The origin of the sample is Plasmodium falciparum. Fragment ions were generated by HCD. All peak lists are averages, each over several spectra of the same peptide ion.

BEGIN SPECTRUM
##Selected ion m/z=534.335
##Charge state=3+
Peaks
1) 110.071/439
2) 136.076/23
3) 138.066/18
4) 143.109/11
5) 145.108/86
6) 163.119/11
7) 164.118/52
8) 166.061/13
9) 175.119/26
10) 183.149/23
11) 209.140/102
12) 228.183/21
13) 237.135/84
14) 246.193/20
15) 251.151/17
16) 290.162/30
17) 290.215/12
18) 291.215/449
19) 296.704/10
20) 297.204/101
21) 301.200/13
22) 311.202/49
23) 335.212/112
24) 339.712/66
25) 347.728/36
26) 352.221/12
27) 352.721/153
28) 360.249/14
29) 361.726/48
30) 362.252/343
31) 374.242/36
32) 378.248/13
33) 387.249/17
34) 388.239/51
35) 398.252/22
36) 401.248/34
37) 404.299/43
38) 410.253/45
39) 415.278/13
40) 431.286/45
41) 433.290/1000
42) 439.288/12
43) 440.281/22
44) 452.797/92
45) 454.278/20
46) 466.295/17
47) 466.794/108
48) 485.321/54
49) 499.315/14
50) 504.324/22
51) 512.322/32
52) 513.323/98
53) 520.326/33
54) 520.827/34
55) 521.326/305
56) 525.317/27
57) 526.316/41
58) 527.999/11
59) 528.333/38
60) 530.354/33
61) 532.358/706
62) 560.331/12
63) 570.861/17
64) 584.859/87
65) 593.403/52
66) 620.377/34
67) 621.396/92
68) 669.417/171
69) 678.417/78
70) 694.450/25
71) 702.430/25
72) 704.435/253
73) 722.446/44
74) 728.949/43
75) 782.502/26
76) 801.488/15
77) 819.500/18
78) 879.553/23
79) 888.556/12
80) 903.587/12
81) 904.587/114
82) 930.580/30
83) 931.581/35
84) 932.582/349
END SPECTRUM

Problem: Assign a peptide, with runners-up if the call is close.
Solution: (itraq4)-K(itraq4)GFTPLHVAAK(itraq4) - high

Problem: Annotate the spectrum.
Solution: 110.071 = immonium H; 145.108 = whole tag; 209.140 = HV-28 internal; 237.135 = HV internal; 251.151 = LH internal; 291.215 = y1; 311.202 = b3(2+); 335.212 = y5(2+); 352.721 = b4-18(2+); 361.726 = b4(2+); 362.252 = y2; 401.248 = b5-18(2+); 410.253 = b5(2+); 415.278 = y3-18; 433.290 = y3; 440.281 = y7(2+); 466.794 = b6(2+); 526.316 = b7-18(2+); 528.333 = precursor-18(3+); 532.358 = y4; 584.859 = b8(2+); 593.403 = a3; 620.377 = b9(2+); 621.396 = b3; 669.417 = y5; 694.450 = a4; 704.435 = b4-18; 722.446 = b4; 782.502 = y6; 801.488 = b5-18; 819.500 = b5; 879.553 = y7; 904.587 = a6; 932.582 = b6

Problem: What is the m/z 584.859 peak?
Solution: The peak at m/z 584.859 is the ion b8(2+), which here means the first 8 residues (KGFTPLHV), charge 2+.

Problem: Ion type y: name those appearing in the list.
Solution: y1, y2, y3, y4, y5, y6 and y7.

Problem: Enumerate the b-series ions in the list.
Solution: b3, b4, b5, b6, b8 and b9.